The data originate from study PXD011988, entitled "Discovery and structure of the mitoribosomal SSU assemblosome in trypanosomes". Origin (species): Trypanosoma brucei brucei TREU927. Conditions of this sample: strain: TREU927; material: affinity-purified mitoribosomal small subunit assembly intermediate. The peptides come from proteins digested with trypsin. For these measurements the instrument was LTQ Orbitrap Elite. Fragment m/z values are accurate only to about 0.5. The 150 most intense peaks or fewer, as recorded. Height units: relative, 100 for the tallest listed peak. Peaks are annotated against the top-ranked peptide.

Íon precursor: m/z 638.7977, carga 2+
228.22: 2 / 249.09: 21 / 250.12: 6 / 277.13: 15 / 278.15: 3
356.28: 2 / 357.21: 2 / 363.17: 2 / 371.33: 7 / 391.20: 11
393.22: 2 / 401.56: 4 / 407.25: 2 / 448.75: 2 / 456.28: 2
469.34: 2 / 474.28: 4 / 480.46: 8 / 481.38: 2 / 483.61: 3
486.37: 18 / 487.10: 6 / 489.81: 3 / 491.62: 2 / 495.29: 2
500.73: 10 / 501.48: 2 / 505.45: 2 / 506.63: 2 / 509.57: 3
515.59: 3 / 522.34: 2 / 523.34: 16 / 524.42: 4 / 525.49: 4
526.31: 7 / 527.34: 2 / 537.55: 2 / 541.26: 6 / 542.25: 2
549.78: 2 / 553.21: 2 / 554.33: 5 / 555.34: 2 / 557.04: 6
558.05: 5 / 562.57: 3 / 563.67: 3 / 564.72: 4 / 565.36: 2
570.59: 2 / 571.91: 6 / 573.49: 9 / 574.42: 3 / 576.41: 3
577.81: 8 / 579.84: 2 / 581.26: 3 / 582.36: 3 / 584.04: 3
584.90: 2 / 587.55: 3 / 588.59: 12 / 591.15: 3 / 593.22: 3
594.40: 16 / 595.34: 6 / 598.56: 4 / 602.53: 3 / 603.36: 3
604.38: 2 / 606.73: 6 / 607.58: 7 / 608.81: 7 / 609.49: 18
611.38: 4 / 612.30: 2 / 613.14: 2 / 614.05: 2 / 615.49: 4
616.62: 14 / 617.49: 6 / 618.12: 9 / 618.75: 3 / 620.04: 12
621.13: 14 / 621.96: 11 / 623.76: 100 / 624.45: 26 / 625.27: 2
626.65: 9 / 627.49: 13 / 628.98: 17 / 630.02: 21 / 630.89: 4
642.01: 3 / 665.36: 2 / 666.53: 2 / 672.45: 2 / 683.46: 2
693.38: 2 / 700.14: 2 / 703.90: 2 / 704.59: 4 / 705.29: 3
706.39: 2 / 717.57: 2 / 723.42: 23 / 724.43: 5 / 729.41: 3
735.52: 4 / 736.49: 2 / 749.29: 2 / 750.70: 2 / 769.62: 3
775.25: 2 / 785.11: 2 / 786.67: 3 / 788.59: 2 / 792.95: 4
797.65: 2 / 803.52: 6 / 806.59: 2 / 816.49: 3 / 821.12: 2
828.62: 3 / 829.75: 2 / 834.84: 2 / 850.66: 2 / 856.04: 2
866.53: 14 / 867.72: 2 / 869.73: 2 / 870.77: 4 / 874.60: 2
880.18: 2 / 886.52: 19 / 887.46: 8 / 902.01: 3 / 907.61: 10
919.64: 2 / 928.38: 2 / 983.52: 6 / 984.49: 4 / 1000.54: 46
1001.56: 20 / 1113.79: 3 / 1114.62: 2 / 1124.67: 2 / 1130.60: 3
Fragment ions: 393.22 y3 +M[+15.9949]VK, 480.46 y4 +S, 594.40 y5 +N, 723.42 y6 +E, 886.52 y7 +Y, 1000.54 y8 +N, 500.73 y8 2+, 277.13 b2 +YL, 391.20 b3 +N, 554.33 b4 +Y, 683.46 b5 +E, 1130.60 b9, 576.41 y5-H2O, 983.52 y8-NH3, 665.36 b5-H2O, 866.53 b7-H2O, 526.31 a4, 630.02 p-H2O 2+, 481.38 y4 isotope, 555.34 b4 isotope, 595.34 y5 isotope, 724.43 y6 isotope, 867.72 b7-H2O isotope, 887.46 y7 isotope, 984.49 y8-NH3 isotope, 1001.56 y8 isotope
Matches:
  YLNYENSM[+15.9949]VK	very strong
Molecular formula: C56H85N13O19S
Mass error: +0.2 ppm
Intensity explained: 29%
Bonds covered: 7 of 9
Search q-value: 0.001
From protein: Uncharacterized protein (Tb11.02.5670, Q384N9)
Organism: Trypanosoma brucei
Neutral mass: 1275.581 Da